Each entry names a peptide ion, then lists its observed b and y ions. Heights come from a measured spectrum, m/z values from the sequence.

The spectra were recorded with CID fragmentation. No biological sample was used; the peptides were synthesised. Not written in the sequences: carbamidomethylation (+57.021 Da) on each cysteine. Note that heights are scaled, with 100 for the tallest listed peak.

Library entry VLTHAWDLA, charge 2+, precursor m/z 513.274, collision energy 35
203.139 4 y2
213.160 6 b2
318.166 3 y3
354.695 1 b6²⁺
407.198 2 y7²⁺
412.208 10 b7²⁺
451.266 4 b4
463.740 4 y8²⁺
468.751 100 b8²⁺
504.245 62 y4
522.303 1 b5
575.282 1 y5
708.383 13 b6
813.389 15 y7
823.410 27 b7
936.494 14 b8

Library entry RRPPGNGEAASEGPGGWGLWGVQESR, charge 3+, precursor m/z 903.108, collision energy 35
262.151 8 y2
313.210 4 b2
339.693 3 b6²⁺
368.204 2 b7²⁺
391.194 2 y3
410.262 2 b3
432.725 12 b8²⁺
468.244 4 b9²⁺
503.762 10 b10²⁺
507.315 1 b4
516.267 3 y9²⁺
519.252 5 y4
547.279 7 b11²⁺
564.336 2 b5
609.307 2 y10²⁺
611.800 45 b12²⁺
618.321 6 y5
640.311 10 b13²⁺
666.328 2 y12²⁺
675.342 17 y6
678.379 2 b6
688.837 4 b14²⁺
714.855 4 y13²⁺
717.348 6 b15²⁺
735.401 3 b7
743.365 2 y14²⁺
745.858 4 b16²⁺
807.887 5 y15²⁺
838.898 9 b17²⁺
851.403 5 y16²⁺
861.421 27 y7
864.443 9 b8
867.409 13 b18²⁺
922.440 2 y18²⁺
923.951 10 b19²⁺
935.481 4 b9
974.505 12 y8
986.961 2 y19²⁺
1006.518 3 b10
1015.472 2 y20²⁺
1016.990 5 b20²⁺
1031.527 26 y9
1045.501 10 b21²⁺
1072.493 10 y21²⁺
1093.550 2 b11
1095.035 7 b22²⁺
1101.004 3 y22²⁺
1149.530 6 y23²⁺
1159.065 19 b23²⁺
1198.057 35 y24²⁺
1217.606 12 y10
1222.592 4 b12
1223.586 100 b24²⁺
1267.102 12 b25²⁺
1274.628 7 y11
1276.107 10 y25²⁺
1279.614 2 b13
1331.649 5 y12
1428.702 9 y13
1485.723 30 y14
1614.766 2 y15
1701.798 3 y16
1843.872 5 y18

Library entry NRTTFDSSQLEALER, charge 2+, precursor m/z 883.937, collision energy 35
271.151 1 b2
417.246 1 y3
488.283 16 y4
575.778 1 b10²⁺
617.325 3 y5
620.315 2 b5
730.409 3 y6
735.342 84 b6
822.374 2 b7
826.916 1 y14²⁺
858.468 6 y7
945.500 4 y8
1032.532 100 y9
1037.465 5 b9
1147.559 9 y10
1150.549 3 b10
1279.591 18 b11
1294.627 5 y11
1350.628 4 b12
1395.675 6 y12
1463.713 3 b13
1496.723 8 y13
1592.755 12 b14

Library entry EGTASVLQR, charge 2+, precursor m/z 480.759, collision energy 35
175.119 47 y1
187.071 5 b2
258.169 2 y4²⁺
288.119 13 b3
303.178 54 y2
337.203 4 y6²⁺
359.156 11 b4
387.727 12 y7²⁺
416.262 100 y3
446.188 11 b5
515.330 47 y4
545.257 6 b6
602.362 52 y5
658.341 8 b7
673.399 18 y6
774.447 5 y7
786.399 10 b8

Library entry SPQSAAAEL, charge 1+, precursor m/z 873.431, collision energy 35
313.151 5 b3
400.183 3 b4
471.220 9 b5
542.257 26 b6
561.288 3 y6
613.294 39 b7
689.346 7 y7
742.337 100 b8
786.399 1 y8

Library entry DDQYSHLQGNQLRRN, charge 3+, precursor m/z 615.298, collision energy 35
231.061 9 b2
359.120 16 b3
429.239 17 y7²⁺
493.268 16 y8²⁺
494.212 21 b8²⁺
522.183 12 b4
549.810 66 y9²⁺
558.347 5 y4
579.744 3 b10²⁺
618.339 14 y10²⁺
643.773 3 b11²⁺
661.855 100 y11²⁺
686.406 7 y5
700.315 2 b12²⁺
743.387 91 y12²⁺
746.274 7 b6
778.366 2 b13²⁺
800.449 5 y6
807.416 34 y13²⁺
856.417 3 b14²⁺
859.358 5 b7
987.417 3 b8

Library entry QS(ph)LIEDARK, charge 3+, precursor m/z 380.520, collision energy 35
147.113 1 y1
187.629 16 y3²⁺
245.143 14 y4²⁺
303.214 1 y2
309.664 16 y5²⁺
366.206 21 y6²⁺
374.251 100 y3
422.748 5 y7²⁺
489.278 3 y4
497.224 1 b8²⁺
506.247 3 y8²⁺
522.232 1 b4
651.275 2 b5
766.302 1 b6

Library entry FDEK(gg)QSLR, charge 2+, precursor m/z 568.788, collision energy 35
175.119 14 y1
263.103 22 b2
288.203 14 y2
373.219 9 y5²⁺
375.235 61 y3
392.145 12 b3
425.190 2 b6²⁺
437.741 38 y6²⁺
481.733 3 b7²⁺
495.254 34 y7²⁺
503.294 100 y4
634.283 28 b4
745.432 45 y5
762.342 18 b5
849.374 7 b6
874.474 27 y6
962.458 19 b7
989.501 6 y7

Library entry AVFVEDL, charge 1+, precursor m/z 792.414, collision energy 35
247.129 4 y2
318.181 21 b3
376.171 9 y3
417.250 36 b4
475.240 17 y4
546.292 61 b5
622.308 45 y5
661.319 100 b6
721.377 3 y6

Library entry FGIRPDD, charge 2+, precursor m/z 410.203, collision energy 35
134.045 5 y1
205.097 50 b2
249.072 4 y2
308.158 7 y5²⁺
318.181 13 b3
336.669 3 y6²⁺
343.685 42 b6²⁺
346.124 42 y3
474.282 48 b4
502.226 72 y4
571.335 2 b5
615.310 100 y5
672.331 81 y6
686.362 17 b6

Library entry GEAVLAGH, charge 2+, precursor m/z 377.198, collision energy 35
156.077 2 y1
187.071 49 b2
213.098 12 y2
248.648 3 y5²⁺
258.108 27 b3
284.135 39 y3
348.687 6 y7²⁺
357.177 56 b4
397.219 97 y4
470.261 31 b5
496.288 47 y5
541.298 10 b6
567.325 100 y6

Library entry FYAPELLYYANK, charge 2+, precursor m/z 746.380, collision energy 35
311.139 28 b2
332.193 8 y3
382.176 23 b3
495.256 13 y4
555.795 29 y9²⁺
591.314 27 y10²⁺
658.320 11 y5
721.356 6 b6
771.404 14 y6
834.440 8 b7
997.503 9 b8
1013.530 1 y8
1110.583 100 y9
1160.566 10 b9
1181.620 47 y10
1231.603 5 b10